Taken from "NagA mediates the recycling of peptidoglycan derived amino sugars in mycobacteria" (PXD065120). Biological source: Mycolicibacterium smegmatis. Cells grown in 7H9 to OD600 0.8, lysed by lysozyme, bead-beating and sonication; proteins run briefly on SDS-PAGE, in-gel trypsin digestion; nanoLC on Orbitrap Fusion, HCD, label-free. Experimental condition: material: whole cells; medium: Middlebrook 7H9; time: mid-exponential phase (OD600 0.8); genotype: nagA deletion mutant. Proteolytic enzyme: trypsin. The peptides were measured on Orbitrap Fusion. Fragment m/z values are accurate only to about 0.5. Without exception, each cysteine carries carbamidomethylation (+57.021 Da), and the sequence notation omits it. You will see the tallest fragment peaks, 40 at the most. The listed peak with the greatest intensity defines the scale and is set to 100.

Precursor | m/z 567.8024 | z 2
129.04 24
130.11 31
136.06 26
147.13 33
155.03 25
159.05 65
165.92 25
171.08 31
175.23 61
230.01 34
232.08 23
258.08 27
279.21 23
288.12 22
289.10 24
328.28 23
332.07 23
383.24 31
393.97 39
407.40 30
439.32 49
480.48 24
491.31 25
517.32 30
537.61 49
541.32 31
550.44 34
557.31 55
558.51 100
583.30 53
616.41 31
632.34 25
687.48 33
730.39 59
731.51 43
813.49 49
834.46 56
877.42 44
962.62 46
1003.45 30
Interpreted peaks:
y_1: 147.13
y_3: 383.24
y_5: 583.30
y_6: 730.39
y_7: 877.42
y_7++: 439.32
y_9++: 517.32
b_2: 159.05
b_3: 258.08
y_1-H2O: 129.04
a_3: 230.01
prec-H2O++: 558.51
ID: TGVM(ox)FSLHVK
Match probability: 0.99
Formula: C51H83N13O14S | Calculated monoisotopic mass: 1133.5903 Da | Matched intensity: 37% | Cleavages seen: 7 of 9 | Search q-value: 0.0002 | Source protein: Isocitrate dehydrogenase [NADP] (MSMEG_1654, A0QSZ3) | Taxon: Mycolicibacterium smegmatis | Observed mass: 1133.590 Da